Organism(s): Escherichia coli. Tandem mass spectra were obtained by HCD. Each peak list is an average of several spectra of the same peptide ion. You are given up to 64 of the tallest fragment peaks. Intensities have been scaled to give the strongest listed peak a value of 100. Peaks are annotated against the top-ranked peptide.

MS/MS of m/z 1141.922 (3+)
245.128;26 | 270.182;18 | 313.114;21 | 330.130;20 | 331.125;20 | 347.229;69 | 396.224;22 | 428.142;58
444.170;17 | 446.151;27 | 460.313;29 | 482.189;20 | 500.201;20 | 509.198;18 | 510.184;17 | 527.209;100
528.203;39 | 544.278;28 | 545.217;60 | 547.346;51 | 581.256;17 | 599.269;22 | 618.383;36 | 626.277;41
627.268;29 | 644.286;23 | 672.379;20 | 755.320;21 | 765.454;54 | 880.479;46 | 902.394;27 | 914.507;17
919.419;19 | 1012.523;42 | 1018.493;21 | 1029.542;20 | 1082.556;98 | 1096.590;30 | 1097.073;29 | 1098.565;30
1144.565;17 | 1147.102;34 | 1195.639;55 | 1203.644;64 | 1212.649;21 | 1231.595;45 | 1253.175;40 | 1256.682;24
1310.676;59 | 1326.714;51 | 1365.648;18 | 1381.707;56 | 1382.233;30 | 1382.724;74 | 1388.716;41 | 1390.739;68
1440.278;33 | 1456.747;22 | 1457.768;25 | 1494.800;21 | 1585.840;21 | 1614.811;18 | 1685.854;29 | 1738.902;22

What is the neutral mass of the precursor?
3422.744 Da, which is the difference m/z − 1.00728 multiplied by 3.

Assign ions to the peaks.
245.128 internal PF, 313.114 internal DNT-H2O, 330.130 b3, 331.125 internal DNT, 347.229 y3, 444.170 b4, 446.151 internal DDNT, 460.313 y4, 527.209 b5-H2O, 528.203 b5-H2O 13C, 544.278 internal PFLAD, 545.217 b5, 547.346 y5, 618.383 y6, 626.277 b6-H2O, 627.268 b6-NH3, 644.286 b6, 755.320 b7-NH3, 765.454 y7, 880.479 y8, 902.394 b8-NH3, 919.419 b8, 1018.493 b9, 1082.556 y10, 1096.590 y20 2+, 1097.073 y20 2+ 13C, 1147.102 y21 2+, 1195.639 y11, 1203.644 y22 2+, 1253.175 y23 2+, 1310.676 y12, 1326.714 y24 2+, 1381.707 y13, 1382.233 y25-NH3 2+, 1382.724 y25-NH3 2+ 13C, 1388.716 b12, 1390.739 y25 2+, 1440.278 y26 2+, 1494.800 y14, 1614.811 b14, 1685.854 b15, 1738.902 y16

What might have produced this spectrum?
{"VDDNTVQFVLTRPEAPFLADLAMDFASILSK": "firm, 99%"}

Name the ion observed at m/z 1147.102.
m/z 1147.102 corresponds to y21 2+, i.e. the last 21 residues (TRPEAPFLADLAMDFASILSK), charge 2+.

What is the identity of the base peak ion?
The peak at m/z 527.209 is the ion b5-H2O, which here means the first 5 residues (VDDNT), charge 1+ after loss of water.